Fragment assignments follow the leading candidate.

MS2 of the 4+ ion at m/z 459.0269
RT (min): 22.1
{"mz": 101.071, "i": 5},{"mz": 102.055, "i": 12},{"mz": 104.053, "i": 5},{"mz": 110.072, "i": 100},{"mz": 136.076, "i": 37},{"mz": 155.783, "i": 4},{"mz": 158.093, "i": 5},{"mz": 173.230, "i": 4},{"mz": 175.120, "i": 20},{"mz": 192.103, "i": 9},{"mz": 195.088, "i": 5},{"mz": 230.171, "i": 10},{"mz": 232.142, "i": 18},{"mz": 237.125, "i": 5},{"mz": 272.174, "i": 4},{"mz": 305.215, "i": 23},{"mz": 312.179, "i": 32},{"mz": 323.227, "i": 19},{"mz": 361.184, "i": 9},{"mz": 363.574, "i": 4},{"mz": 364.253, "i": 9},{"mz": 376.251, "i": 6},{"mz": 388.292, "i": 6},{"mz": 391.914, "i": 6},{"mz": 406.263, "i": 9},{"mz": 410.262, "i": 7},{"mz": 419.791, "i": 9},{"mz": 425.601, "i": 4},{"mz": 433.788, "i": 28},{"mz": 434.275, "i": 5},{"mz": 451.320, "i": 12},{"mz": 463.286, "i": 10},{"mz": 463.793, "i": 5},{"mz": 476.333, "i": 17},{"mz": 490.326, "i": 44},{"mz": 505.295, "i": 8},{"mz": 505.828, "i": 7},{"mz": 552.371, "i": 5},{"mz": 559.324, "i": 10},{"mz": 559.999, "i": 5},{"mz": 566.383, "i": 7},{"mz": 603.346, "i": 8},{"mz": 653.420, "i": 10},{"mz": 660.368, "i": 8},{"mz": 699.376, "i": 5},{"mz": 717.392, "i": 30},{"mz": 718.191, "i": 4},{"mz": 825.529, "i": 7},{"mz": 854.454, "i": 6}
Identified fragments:
  175.12 y1 +R
  232.14 y2 +G
  361.18 y3 +E
  559.32 y5 +VV
  660.37 y6 +T
  717.39 y7 +G
  854.45 y8 +H
  433.79 b2²⁺ +[TMTpro]-EK[TMTpro]
  490.33 b3²⁺ +L
  391.91 b5³⁺ +HG
  425.60 b6³⁺ +T
  158.09 y1-NH3
  699.38 y7-H2O
  406.26 a1
  195.09 internal-HG
  102.06 immonium E
  110.07 immonium H
  305.22 whole tag
Best match: [TMTpro]-EK[TMTpro]LHGTVVEGR 99%
Formula: C68[13C]14H139N19[15N]4O23
Precursor mass error: +1.1 ppm
Share of listed intensity explained: 55%
Bond coverage: 8 of 10
Order not shown by the fragments: E1-K2

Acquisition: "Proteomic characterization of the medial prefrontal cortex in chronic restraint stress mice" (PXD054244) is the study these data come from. organism=Mus musculus. Recorded for this sample: material: medial prefrontal cortex. The sample was digested using trypsin. Instrument for these spectra: Orbitrap Fusion Lumos.